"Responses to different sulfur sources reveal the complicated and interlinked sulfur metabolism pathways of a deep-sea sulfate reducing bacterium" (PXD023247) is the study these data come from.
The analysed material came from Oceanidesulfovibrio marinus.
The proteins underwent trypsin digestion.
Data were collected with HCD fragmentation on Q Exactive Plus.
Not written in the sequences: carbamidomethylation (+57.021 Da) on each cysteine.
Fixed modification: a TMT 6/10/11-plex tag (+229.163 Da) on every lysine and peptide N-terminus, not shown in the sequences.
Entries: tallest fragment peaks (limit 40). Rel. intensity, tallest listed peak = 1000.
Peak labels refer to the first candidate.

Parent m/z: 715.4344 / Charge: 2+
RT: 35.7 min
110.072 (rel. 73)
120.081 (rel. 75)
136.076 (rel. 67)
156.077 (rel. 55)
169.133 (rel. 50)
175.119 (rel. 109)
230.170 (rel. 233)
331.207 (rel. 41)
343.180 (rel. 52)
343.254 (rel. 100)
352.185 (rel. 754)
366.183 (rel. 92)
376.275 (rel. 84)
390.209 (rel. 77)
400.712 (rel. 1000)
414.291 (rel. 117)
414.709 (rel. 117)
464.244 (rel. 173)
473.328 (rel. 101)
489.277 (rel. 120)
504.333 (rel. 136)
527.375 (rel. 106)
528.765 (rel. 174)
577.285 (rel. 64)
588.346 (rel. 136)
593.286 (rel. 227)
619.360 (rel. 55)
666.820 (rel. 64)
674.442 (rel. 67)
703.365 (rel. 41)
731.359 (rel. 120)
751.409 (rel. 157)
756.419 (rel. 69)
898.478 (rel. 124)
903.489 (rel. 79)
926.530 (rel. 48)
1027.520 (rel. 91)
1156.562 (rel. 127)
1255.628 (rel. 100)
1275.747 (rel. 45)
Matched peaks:
y1	376.275
y3	504.333
y4	619.360
y5	756.419
y6	903.489
b1	343.254
b2	414.291
b3	527.375
b4	674.442
b6	926.530
imm. H	110.072
imm. F	120.081
intact tag	230.170
Possible sequences:
  LAIFHDAGK - almost certain
Mods: only the fixed ones
Chemical formula: C61[13C]8H110N14[15N]2O16
Precursor mass error: +3.3 ppm
Cleavages seen: 7 of 8
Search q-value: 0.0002